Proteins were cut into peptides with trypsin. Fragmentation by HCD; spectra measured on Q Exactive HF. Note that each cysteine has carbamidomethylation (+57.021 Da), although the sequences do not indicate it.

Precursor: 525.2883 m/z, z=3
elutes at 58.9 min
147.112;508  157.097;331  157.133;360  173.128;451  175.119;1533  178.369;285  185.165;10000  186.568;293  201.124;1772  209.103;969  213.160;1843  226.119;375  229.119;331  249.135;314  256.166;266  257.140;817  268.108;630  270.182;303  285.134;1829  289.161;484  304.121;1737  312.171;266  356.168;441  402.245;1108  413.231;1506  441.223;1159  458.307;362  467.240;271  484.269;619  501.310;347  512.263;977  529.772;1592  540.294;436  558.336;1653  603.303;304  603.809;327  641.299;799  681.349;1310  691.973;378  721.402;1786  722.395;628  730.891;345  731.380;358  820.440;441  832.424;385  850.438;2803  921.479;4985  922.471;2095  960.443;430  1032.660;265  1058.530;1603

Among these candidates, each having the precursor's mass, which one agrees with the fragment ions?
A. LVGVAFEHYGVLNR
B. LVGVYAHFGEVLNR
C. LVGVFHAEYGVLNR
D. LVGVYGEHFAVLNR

The answer is LVGVFHAEYGVLNR, option C. b and y ions matched to peaks: 11 for A, 9 for B, 15 for C and 9 for D.

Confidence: 99%
Peak assignments: 157.097 VG internal; 175.119 y1; 185.165 a2; 209.103 HA internal; 213.160 b2; 256.166 VGV internal; 257.140 FH-CO internal; 270.182 b3; 285.134 FH internal; 289.161 y2; 402.245 y3; 441.223 GVFH internal; 501.310 y4; 529.772 y9++; 558.336 y5; 603.303 y10++; 603.809 y10++ isotope; 681.349 y12++; 721.402 y6; 730.891 y13++; 832.424 y7-H2O; 850.438 y7; 921.479 y8; 1058.530 y9